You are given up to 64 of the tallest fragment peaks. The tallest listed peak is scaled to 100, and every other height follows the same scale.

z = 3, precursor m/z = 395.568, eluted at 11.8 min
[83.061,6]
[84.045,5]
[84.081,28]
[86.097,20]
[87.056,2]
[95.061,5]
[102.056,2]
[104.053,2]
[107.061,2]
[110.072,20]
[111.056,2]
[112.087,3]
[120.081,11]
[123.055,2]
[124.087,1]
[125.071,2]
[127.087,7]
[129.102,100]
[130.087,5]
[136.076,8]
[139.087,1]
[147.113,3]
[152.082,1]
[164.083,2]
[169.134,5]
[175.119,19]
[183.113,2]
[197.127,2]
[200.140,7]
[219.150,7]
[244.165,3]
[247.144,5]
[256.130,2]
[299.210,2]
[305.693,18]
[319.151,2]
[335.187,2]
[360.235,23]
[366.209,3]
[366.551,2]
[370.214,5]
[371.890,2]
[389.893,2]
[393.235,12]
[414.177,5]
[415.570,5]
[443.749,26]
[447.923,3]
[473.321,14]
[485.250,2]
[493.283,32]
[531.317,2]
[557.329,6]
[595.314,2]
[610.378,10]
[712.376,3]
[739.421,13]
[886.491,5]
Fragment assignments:
175.119,y(1)
360.235,y(3)
473.321,y(4)
610.378,y(5)
305.693,y(5)²⁺
739.421,y(6)
370.214,y(6)²⁺
886.491,y(7)
443.749,y(7)²⁺
493.283,y(8)²⁺
557.329,y(9)²⁺
371.890,y(9)³⁺
200.140,b(2)
299.210,b(3)
712.376,b(6)
183.113,b(2)-NH3
389.893,precursor-NH3³⁺
219.150,internal VF-CO
247.144,internal VF
414.177,internal FEH
84.045,E-H2O immonium
84.081,K-NH3 immonium
86.097,L/I immonium
102.056,E immonium
110.072,H immonium
112.087,R-NH3 immonium
120.081,F immonium
Proposed peptide: AKVFEHIGKR, 0.99
PTMs: none | Formula: C54H89N17O13 | Share of listed intensity explained: 60% | Bonds covered: 8 of 9 | Observed mass: 1183.682 Da

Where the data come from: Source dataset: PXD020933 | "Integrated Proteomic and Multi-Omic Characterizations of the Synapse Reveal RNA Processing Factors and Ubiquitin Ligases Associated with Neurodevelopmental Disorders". Species listed for the study: Homo sapiens and Mus musculus. Sample conditions: strain: hiPSC-derived induced neurons; material: induced neurons; time: 3 weeks; extract: postsynaptic density fraction. Digested with trypsin. Mass spectrometer: Q Exactive. Fragmentation method: HCD.